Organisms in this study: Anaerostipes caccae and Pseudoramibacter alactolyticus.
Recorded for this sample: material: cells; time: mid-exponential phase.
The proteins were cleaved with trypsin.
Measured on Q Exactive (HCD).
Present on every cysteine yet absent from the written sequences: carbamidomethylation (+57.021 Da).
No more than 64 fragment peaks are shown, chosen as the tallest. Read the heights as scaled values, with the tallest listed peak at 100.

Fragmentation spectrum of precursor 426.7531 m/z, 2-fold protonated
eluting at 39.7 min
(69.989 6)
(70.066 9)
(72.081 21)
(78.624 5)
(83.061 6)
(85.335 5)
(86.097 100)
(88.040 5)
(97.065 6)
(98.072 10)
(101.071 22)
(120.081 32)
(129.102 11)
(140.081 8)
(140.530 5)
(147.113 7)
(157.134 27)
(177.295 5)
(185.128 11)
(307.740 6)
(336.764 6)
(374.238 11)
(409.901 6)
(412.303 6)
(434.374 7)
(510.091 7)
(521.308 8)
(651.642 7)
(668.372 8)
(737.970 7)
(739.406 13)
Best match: LAFFGGIK - high
Modifications: none
Theoretical neutral mass: 851.4905 Da
Precursor mass error: +1.3 ppm
Bond coverage: 5 of 7
From protein: 3-hydroxyacyl-[acyl-carrier-protein] dehydratase FabZ (fabZ, E6MHX4)
Location: 87-94
Neutral mass: 851.492 Da
Order taken from the database: G5-I7
Peak labels:
imm. L/I	86.097
imm. F	120.081
y(1)-H2O	129.102
y(1)	147.113
a(2)	157.134
b(2)	185.128
y(4)	374.238
y(5)	521.308
y(6)	668.372
y(7)	739.406